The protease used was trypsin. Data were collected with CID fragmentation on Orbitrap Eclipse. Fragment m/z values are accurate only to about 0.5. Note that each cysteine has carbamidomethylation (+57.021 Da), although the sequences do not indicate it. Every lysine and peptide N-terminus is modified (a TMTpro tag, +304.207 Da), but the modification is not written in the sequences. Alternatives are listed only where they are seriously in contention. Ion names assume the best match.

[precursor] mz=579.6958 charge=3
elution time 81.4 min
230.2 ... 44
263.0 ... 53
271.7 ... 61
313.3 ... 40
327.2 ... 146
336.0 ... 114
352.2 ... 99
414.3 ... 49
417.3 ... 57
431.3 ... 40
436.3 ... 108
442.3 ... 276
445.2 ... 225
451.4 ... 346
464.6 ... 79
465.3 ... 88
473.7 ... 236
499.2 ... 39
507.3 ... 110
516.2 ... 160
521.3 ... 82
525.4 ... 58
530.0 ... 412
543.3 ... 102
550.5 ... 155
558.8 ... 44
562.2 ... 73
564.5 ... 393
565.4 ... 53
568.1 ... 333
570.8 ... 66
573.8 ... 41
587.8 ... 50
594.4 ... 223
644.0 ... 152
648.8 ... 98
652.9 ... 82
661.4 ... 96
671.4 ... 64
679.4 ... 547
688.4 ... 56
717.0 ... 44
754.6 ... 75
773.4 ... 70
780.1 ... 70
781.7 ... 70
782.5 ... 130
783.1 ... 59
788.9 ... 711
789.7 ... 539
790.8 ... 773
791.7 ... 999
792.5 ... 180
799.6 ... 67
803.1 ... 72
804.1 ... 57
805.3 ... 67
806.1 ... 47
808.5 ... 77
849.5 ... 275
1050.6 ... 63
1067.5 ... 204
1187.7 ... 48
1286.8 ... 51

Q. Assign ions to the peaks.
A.
- y1, 451.4
- y2, 550.5
- y3, 679.4
- y4, 808.5
- b3++, 352.2
- b5++, 465.3
- b6++, 530.0
- b7, 1187.7
- b7++, 594.4
- b8, 1286.8
- b8++, 644.0
- y3-H2O, 661.4
- b4-NH3, 799.6
- b6-H2O++ or b6-NH3++, 521.3

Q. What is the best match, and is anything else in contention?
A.
* RIELLEEVK [almost certain]

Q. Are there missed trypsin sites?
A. 1, on the C-terminal side of R1.

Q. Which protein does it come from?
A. RNA helicase aquarius (AQR, O60306), residues 905 to 913.